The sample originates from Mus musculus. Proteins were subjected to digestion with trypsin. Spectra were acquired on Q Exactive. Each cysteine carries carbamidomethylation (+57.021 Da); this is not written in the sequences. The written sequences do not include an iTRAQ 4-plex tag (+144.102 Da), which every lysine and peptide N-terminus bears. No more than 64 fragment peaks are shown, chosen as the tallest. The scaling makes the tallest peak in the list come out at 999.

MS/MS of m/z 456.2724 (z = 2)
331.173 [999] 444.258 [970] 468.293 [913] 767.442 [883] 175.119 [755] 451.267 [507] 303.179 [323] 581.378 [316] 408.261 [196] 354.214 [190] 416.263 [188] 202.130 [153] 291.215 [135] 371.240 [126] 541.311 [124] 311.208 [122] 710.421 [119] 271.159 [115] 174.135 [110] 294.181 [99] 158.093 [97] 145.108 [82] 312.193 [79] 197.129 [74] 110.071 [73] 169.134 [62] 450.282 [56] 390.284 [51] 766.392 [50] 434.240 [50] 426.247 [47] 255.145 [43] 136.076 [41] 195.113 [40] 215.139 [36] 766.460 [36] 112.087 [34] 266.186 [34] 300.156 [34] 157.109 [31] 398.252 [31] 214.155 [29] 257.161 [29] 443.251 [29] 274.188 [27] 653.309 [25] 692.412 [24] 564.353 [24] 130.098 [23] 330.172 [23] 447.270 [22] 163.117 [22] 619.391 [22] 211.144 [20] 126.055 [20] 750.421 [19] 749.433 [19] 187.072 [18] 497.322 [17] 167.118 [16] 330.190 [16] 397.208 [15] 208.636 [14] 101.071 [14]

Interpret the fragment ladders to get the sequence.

The precursor is at m/z 456.2724, its charge is 2+, and its neutral mass is 910.530 Da.

The y series goes from the C-terminus, and its starting value is water plus a proton (19.018):
y1 175.119: +156.101 = R
y2 274.188: +99.069 = V
y3 371.240: +97.052 = P
y4 468.293: +97.053 = P
y5 581.378: +113.085 = L/I
y6 710.421: +129.043 = E
Spacing between the final y ion and MH+: 201.12 = G with the terminal +144.10

b ladder, starting at 1.007 for a proton, read from the N-terminus:
b1 202.130: +201.123 = G with the terminal +144.10
b2 331.173: +129.043 = E
b3 444.258: +113.085 = L/I
b4 541.311: +97.053 = P
MH+ - H2O - last b ion: 352.22 = unidentified residues

GEIPPVR is the matched peptide, and its calculated mass is 910.536 Da. The steps do not tell L from I, so the letters chosen there are not shown by the ladders.

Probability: 99%
Labelled peaks: immonium R-NH3 (112.087), cleaved tag (145.108), y1-H2O (157.109), y1-NH3 (158.093), int PP-CO (167.118), int PV-CO (169.134), a1 (174.135), y1 (175.119), int PP (195.113), int PV (197.129), b1 (202.130), int IP (211.144), y2-NH3 (257.161), y2 (274.188), int PPV (294.181), a2 (303.179), b2 (331.173), y3-NH3 (354.214), y3 (371.240), a3 (416.263), b3-H2O (426.247), b3 (444.258), p-H2O++ (447.270), y4-H2O (450.282), y4-NH3 (451.267), y4 (468.293), b4 (541.311), y5-NH3 (564.353), y5 (581.378), y6-H2O (692.412), y6 (710.421)